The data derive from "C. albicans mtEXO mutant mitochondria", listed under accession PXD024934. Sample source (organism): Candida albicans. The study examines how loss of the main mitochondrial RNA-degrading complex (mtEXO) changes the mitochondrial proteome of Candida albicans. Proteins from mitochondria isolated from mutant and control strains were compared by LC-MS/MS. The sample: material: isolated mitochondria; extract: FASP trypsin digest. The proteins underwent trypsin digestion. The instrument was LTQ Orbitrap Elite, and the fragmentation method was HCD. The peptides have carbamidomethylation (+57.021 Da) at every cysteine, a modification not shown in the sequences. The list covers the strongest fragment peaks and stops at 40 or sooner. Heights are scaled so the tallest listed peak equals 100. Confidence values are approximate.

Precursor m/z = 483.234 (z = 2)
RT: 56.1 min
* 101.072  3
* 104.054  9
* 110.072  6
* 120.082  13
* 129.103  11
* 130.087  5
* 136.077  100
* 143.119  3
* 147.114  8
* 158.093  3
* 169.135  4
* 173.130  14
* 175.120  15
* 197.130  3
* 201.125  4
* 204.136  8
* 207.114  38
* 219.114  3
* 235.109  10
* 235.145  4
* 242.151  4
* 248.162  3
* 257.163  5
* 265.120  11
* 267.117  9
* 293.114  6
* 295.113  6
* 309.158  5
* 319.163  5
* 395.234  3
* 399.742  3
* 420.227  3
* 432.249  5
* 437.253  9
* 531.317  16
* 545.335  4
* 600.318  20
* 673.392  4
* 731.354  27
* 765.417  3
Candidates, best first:
  AYMYYVR - 98%
Modifications: none
Backbone bonds with an ion: 4 of 6
Protein: Small ribosomal subunit protein uS4m (CAALFM_CR04140WA, Q5A6Q6)
Position in protein: 451-457
Species: Candida albicans
Measured neutral mass: 964.453 Da
What each peak is:
| m/z | ion |
|---|---|
| 175.12 | y(1) |
| 437.25 | y(3) |
| 600.32 | y(4) |
| 731.35 | y(5) |
| 235.11 | b(2) |
| 158.09 | y(1)-NH3 |
| 257.16 | y(2)-NH3 |
| 420.23 | y(3)-NH3 |
| 207.11 | a(2) |
| 267.12 | internal-YM-CO |
| 295.11 | internal-YM |
| 104.05 | imm. M |
| 136.08 | imm. Y |